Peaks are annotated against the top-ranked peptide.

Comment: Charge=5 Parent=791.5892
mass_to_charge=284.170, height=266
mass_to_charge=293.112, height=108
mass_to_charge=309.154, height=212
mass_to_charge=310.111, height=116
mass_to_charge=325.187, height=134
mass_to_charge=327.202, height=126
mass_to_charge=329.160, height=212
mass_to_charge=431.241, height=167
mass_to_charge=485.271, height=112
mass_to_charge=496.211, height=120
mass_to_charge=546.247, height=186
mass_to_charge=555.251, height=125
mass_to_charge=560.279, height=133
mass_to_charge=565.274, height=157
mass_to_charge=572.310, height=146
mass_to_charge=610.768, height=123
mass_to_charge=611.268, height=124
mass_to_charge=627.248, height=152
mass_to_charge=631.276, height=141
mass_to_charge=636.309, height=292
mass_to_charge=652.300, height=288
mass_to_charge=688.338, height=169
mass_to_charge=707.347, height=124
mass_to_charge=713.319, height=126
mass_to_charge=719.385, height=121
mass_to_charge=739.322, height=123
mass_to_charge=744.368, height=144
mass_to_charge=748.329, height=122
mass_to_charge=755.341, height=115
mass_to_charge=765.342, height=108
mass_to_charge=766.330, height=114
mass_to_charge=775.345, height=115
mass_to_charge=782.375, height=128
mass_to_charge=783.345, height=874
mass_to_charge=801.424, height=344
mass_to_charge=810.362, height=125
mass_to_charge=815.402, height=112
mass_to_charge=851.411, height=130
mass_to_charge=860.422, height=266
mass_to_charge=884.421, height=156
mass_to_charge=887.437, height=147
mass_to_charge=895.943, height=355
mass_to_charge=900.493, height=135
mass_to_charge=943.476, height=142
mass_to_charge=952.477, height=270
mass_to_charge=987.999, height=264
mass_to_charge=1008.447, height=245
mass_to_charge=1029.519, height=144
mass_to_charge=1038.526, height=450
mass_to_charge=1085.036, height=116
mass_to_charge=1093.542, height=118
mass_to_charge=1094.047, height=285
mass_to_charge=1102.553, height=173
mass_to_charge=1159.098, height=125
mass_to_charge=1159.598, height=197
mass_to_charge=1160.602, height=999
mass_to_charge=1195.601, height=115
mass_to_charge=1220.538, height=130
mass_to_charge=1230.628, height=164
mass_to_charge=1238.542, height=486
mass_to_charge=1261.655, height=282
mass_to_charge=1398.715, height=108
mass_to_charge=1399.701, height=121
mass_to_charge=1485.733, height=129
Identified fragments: 284.17 y2 | 431.24 y3 | 560.28 y4 | 688.34 y5 | 801.42 y6 | 900.49 y7 | 1160.60 y9 | 1261.66 y10 | 1398.72 y11 | 1485.73 y12 | 860.42 y14 2+ | 895.94 y15 2+ | 952.48 y16 2+ | 988.00 y17 2+ | 1038.53 y18 2+ | 1102.55 y19 2+ | 1159.10 y20 2+ | 652.30 b7 | 783.35 b8 | 1008.45 b10 | 555.25 b11 2+ | 1238.54 b12 | 748.33 b14 2+ | 851.41 y14-H2O 2+ | 887.44 y15-NH3 2+ | 943.48 y16-H2O 2+ | 1029.52 y18-H2O 2+ | 1093.54 y19-H2O 2+ | 1094.05 y19-NH3 2+ | 325.19 b4-H2O | 765.34 b8-H2O | 496.21 b10-NH3 2+ | 546.25 b11-H2O 2+ | 1220.54 b12-H2O | 610.77 b12-H2O 2+ | 611.27 b12-NH3 2+ | 739.32 b14-H2O 2+ | 775.35 b15-NH3 2+ | 810.36 b16-H2O 2+ | 755.34 a8 | 310.11 internal GHD | 327.20 internal AAAL | 329.16 internal WAA | 713.32 internal PQTEWA | 1159.60 y20 2+ M+1
Best match: GVSVGHDMPQTEWAAALQTALASFSHTPYVLQEFHK - almost certain
Precursor mass error: -2.8 ppm
Intensity explained: 78%
Cleavages seen: 23 of 35
Protein: Glutathionylspermidine synthase pre-ATP-grasp-like domain-containing protein (NITMOv2_4077, A0A0K2GHR0)
Position in protein: 387-422
Protein's organism: Nitrospira moscoviensis
Residues whose order the peaks leave open: G1-D7, P9-Q10, W13-A14, S23-F24, P28-Y29, H35-K36

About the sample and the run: In terms of species, the sample is from Nitrospira moscoviensis. Sample details: run type: fraction series; strain: M-1; genome: NZ_CP011801.1; material: cells; medium: NOB mineral salts medium with nitrite; setting: membrane bioreactor, steady state; extract: soluble protein fraction, high pH reversed-phase fractionated; fraction: high pH fraction 8. The sample was digested using trypsin. Acquisition was done on Q Exactive.